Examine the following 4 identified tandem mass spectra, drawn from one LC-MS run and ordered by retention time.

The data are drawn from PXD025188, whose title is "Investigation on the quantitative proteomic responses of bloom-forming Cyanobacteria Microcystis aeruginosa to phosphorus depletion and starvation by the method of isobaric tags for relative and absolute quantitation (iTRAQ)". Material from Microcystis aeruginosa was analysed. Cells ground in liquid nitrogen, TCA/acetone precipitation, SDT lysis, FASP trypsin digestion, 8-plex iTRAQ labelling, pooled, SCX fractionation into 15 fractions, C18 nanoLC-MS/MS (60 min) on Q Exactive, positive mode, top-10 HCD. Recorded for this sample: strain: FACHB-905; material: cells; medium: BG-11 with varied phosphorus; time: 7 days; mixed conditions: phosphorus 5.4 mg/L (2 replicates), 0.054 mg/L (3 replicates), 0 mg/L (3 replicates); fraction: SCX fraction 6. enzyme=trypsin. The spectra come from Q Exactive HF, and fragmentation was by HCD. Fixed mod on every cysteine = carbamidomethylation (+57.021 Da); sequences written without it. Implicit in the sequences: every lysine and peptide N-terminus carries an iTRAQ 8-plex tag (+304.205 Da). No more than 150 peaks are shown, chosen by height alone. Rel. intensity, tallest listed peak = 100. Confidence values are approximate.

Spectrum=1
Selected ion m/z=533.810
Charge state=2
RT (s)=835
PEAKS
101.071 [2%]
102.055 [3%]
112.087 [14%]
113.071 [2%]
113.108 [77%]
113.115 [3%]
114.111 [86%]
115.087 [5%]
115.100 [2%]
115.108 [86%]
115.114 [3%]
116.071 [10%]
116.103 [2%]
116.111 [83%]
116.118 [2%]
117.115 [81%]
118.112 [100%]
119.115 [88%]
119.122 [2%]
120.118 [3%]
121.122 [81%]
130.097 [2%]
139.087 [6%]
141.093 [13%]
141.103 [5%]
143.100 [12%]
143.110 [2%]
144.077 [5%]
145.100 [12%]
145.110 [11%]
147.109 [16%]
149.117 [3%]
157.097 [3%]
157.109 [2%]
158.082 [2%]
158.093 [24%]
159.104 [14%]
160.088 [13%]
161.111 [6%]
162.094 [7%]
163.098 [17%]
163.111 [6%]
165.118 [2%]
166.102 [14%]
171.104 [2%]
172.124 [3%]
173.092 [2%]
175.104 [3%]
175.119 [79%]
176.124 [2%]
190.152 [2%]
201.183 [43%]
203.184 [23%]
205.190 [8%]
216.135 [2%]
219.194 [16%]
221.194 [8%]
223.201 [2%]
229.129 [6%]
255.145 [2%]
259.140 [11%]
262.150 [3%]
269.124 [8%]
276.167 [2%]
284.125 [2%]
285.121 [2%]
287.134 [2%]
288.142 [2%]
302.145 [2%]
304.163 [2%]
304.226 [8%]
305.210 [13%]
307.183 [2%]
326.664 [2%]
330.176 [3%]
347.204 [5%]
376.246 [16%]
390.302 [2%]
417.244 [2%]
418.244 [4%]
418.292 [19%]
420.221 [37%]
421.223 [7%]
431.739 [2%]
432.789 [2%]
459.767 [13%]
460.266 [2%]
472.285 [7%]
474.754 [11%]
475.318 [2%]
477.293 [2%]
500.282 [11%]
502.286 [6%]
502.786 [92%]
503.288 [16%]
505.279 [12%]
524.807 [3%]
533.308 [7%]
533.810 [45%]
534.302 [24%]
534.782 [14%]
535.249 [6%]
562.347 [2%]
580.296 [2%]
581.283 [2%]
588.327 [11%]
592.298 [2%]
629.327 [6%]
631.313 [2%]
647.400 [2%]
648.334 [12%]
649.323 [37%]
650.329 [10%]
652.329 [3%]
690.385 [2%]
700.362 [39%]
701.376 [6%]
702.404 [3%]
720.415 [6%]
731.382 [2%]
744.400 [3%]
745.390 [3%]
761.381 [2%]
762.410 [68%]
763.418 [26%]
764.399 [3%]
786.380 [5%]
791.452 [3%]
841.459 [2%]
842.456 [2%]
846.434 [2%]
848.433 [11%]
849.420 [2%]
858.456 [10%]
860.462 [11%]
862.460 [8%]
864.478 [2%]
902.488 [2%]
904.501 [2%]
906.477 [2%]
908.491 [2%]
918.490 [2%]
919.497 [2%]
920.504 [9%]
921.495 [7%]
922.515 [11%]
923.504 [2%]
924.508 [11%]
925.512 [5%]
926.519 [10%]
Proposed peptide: LGSSAATR, probability 0.99
Formula: C37[13C]7H79N14[15N]O15
Monoisotopic mass: 1065.6085 Da
From protein: Probable cytosol aminopeptidase (pepA, B0JL23)
Protein positions: 57-64
Observed mass: 1065.605 Da
Matched peaks: 112.087 is imm(R-17), 113.108 is reporter ion, 113.115 is reporter ion, 114.111 is reporter ion, 115.108 is reporter ion, 115.114 is reporter ion, 116.103 is reporter ion, 116.111 is reporter ion, 116.118 is reporter ion, 117.115 is reporter ion, 118.112 is reporter ion, 119.115 is reporter ion, 119.122 is reporter ion, 120.118 is reporter ion, 121.122 is reporter ion, 157.109 is y1-18, 158.093 is y1-17, 175.119 is y1, 176.124 is y1 M+1, 259.140 is y2-17, 276.167 is y2, 288.142 is y6-17^2+, 305.210 is cleaved tag, 330.176 is y3-17, 347.204 is y3, 390.302 is a1, 418.244 is y4, 418.292 is b1, 475.318 is b2, 505.279 is y5, 524.807 is parent-18^2+, 533.810 is parent^2+, 562.347 is b3, 592.298 is y6, 631.313 is y7-18, 649.323 is y7, 650.329 is y7 M+1, 702.404 is b5-18, 720.415 is b5, 791.452 is b6

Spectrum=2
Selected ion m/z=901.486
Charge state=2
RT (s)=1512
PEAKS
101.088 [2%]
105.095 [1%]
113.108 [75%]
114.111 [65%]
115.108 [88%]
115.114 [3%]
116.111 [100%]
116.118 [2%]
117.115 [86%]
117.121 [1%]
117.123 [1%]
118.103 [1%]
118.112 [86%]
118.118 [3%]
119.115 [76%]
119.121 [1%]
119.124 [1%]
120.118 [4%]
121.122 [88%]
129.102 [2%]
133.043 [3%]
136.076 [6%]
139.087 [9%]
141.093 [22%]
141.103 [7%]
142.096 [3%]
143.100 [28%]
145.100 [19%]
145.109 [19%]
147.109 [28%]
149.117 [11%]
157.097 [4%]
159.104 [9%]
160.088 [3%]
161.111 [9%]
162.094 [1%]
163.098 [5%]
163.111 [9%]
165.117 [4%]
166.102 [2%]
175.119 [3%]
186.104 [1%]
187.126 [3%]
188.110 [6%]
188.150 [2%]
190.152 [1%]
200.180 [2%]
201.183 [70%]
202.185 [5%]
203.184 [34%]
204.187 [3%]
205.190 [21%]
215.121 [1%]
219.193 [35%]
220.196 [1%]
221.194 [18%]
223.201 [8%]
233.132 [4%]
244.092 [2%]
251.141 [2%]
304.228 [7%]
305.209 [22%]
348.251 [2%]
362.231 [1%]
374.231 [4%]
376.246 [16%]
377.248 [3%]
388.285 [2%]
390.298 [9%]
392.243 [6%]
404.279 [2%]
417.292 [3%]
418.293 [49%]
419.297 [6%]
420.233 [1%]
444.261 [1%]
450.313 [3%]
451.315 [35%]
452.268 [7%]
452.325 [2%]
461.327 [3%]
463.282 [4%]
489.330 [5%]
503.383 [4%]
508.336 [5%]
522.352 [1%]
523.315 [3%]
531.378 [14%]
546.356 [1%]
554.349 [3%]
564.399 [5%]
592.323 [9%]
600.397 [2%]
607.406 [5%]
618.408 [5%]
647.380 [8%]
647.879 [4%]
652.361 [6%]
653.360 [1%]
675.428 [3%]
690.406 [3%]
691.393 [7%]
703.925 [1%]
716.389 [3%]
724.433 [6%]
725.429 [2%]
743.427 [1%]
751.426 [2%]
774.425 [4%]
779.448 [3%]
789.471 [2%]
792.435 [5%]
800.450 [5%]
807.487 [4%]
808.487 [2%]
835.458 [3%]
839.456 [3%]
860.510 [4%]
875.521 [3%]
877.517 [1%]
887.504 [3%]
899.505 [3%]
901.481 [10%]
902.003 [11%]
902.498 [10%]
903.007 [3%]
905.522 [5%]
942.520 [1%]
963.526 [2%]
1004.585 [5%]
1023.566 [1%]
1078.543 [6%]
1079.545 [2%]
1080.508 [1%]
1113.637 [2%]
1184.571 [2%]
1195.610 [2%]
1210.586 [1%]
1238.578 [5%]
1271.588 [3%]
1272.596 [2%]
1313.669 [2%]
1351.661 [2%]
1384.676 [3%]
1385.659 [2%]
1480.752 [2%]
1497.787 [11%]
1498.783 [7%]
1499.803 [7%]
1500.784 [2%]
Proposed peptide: LLSGCQDCLK, probability 0.99
Formula: C62[13C]14H132N20[15N]2O23S2
Monoisotopic mass: 1800.9687 Da
From protein: 6,7-dimethyl-8-ribityllumazine synthase (ribH, B0JLM0)
Protein positions: 32-41
Observed mass: 1800.957 Da
Matched peaks: 113.108 is reporter ion, 114.111 is reporter ion, 115.108 is reporter ion, 115.114 is reporter ion, 116.111 is reporter ion, 116.118 is reporter ion, 117.115 is reporter ion, 117.121 is reporter ion, 118.103 is reporter ion, 118.112 is reporter ion, 118.118 is reporter ion, 119.115 is reporter ion, 119.121 is reporter ion, 120.118 is reporter ion, 121.122 is reporter ion, 133.043 is imm(C(cam)), 305.209 is cleaved tag, 390.298 is a1, 418.293 is b1, 419.297 is b1 M+1, 451.315 is y1, 503.383 is a2, 531.378 is b2, 564.399 is y2, 600.397 is b3-18, 618.408 is b3, 675.428 is b4, 724.433 is y3, 835.458 is b5, 839.456 is y4, 901.481 is parent^2+, 963.526 is b6, 1078.543 is b7, 1079.545 is b7 M+1, 1184.571 is y7, 1210.586 is a8, 1238.578 is b8, 1271.588 is y8, 1272.596 is y8 M+1, 1351.661 is b9, 1384.676 is y9

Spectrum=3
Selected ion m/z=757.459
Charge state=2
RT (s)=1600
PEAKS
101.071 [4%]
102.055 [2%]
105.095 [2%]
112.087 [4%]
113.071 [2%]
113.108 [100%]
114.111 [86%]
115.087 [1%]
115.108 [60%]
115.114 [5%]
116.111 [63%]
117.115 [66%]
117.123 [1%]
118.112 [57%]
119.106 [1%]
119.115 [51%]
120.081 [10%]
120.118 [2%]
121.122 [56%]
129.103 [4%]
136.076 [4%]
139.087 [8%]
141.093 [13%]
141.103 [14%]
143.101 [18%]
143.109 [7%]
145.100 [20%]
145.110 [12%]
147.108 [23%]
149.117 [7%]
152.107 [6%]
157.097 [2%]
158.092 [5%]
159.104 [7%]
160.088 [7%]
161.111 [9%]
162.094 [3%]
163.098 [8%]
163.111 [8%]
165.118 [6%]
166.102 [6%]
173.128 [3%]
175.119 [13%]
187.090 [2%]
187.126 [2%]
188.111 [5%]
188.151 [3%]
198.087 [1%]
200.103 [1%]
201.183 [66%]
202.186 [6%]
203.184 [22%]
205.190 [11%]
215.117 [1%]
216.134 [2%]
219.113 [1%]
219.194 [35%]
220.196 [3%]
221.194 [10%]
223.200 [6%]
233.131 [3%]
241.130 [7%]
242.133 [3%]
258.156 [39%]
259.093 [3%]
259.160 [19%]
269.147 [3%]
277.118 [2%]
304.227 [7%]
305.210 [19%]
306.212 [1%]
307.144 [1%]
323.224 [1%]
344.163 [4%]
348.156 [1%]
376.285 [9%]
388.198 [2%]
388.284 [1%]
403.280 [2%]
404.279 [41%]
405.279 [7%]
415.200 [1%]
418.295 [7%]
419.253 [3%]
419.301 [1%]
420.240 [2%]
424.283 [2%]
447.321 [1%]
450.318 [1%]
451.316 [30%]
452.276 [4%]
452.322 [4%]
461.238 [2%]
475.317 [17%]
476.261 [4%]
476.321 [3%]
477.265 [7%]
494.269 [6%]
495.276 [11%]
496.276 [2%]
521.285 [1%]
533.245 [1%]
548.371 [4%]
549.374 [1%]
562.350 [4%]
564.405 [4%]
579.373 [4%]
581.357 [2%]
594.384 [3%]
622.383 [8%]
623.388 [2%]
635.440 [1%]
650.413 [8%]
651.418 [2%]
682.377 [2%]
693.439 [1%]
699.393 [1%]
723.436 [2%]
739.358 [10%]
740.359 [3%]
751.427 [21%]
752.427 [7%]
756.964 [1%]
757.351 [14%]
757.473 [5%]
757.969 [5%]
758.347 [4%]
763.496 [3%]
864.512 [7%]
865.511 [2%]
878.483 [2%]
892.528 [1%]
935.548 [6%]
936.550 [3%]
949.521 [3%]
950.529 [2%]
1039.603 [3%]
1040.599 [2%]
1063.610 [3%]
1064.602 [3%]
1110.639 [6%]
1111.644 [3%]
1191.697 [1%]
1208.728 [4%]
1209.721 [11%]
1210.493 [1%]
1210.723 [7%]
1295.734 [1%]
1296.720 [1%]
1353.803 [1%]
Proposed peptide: VAFEIAQK, probability 0.99
Formula: C56[13C]14H116N16[15N]2O18
Monoisotopic mass: 1512.9125 Da
From protein: 3-isopropylmalate dehydrogenase (leuB, B0JFP8)
Protein positions: 177-184
Observed mass: 1512.903 Da
Matched peaks: 101.071 is imm(Q), 102.055 is imm(E), 113.108 is reporter ion, 114.111 is reporter ion, 115.108 is reporter ion, 115.114 is reporter ion, 116.111 is reporter ion, 117.115 is reporter ion, 118.112 is reporter ion, 119.106 is reporter ion, 119.115 is reporter ion, 120.118 is reporter ion, 121.122 is reporter ion, 305.210 is cleaved tag, 306.212 is cleaved tag M+1, 348.156 is internal-AFE, 376.285 is a1, 404.279 is b1, 405.279 is b1 M+1, 447.321 is a2, 451.316 is y1, 452.322 is y1 M+1, 461.238 is internal-AFEI, 475.317 is b2, 476.321 is b2 M+1, 562.350 is y2-17, 579.373 is y2, 594.384 is a3, 622.383 is b3, 623.388 is b3 M+1, 650.413 is y3, 651.418 is y3 M+1, 723.436 is a4, 751.427 is b4, 752.427 is b4 M+1, 763.496 is y4, 864.512 is b5, 865.511 is b5 M+1, 892.528 is y5, 935.548 is b6, 936.550 is b6 M+1, 1039.603 is y6, 1040.599 is y6 M+1, 1063.610 is b7, 1110.639 is y7, 1111.644 is y7 M+1

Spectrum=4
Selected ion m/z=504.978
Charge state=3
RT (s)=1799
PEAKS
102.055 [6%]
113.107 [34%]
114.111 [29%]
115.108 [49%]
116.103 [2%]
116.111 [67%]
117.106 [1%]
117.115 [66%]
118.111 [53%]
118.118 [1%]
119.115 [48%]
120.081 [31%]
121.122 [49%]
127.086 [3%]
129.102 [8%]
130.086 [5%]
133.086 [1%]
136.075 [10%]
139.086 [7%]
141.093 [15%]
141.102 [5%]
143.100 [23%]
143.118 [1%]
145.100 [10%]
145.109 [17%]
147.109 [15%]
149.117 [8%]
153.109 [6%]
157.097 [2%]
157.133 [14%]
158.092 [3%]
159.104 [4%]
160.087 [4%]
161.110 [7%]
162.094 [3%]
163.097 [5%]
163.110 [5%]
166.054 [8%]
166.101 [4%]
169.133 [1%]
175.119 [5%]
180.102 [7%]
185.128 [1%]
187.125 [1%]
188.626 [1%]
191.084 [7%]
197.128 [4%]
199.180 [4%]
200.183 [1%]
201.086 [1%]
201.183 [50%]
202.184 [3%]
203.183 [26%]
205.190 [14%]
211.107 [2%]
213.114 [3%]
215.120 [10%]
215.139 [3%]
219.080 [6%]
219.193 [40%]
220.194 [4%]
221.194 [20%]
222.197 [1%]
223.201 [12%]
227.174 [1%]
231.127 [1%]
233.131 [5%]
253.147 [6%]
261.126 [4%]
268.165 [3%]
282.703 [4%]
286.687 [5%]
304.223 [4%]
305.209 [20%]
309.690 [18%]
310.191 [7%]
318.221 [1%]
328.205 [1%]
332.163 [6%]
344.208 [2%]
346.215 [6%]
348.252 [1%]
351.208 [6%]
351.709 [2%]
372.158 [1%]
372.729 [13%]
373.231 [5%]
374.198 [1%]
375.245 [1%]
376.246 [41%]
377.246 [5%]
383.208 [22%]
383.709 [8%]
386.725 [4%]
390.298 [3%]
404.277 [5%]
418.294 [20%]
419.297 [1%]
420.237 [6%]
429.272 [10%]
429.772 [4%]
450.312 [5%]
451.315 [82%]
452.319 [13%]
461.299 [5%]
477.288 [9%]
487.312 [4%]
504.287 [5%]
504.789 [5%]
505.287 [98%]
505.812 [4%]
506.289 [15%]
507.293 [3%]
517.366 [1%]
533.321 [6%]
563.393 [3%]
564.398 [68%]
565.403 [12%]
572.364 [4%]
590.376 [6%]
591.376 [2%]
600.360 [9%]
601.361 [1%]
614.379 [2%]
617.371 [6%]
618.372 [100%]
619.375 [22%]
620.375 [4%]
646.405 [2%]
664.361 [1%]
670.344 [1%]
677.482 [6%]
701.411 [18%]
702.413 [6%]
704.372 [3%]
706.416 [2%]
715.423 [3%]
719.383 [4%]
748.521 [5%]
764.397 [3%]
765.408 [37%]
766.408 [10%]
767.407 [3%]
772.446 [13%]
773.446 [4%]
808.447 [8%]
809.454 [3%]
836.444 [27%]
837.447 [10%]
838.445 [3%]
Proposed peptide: AELM[Oxidation]AILK, probability 0.99
Formula: C54[13C]14H121N15[15N]2O18S
Monoisotopic mass: 1511.9207 Da
From protein: SLH domain-containing protein (MAE_43600, B0JSM4)
Protein positions: 305-312
Observed mass: 1511.912 Da
Matched peaks: 102.055 is imm(E), 113.107 is reporter ion, 114.111 is reporter ion, 115.108 is reporter ion, 116.103 is reporter ion, 116.111 is reporter ion, 117.106 is reporter ion, 117.115 is reporter ion, 118.111 is reporter ion, 118.118 is reporter ion, 119.115 is reporter ion, 121.122 is reporter ion, 282.703 is y2^2+, 305.209 is cleaved tag, 332.163 is internal-LM[Oxidation]A, 348.252 is a1, 376.246 is b1, 377.246 is b1 M+1, 451.315 is y1, 452.319 is y1 M+1, 564.398 is y2, 565.403 is y2 M+1, 590.376 is a3, 591.376 is a3 M+1, 600.360 is b3-18, 601.361 is b3-18 M+1, 618.372 is b3, 619.375 is b3 M+1, 620.375 is b3 M+2, 677.482 is y3, 701.411 is b4-64, 702.413 is b4-64 M+1, 748.521 is y4, 765.408 is b4, 766.408 is b4 M+1, 767.407 is b4 M+2, 772.446 is b5-64, 773.446 is b5-64 M+1, 808.447 is a5, 809.454 is a5 M+1, 836.444 is b5, 837.447 is b5 M+1, 838.445 is b5 M+2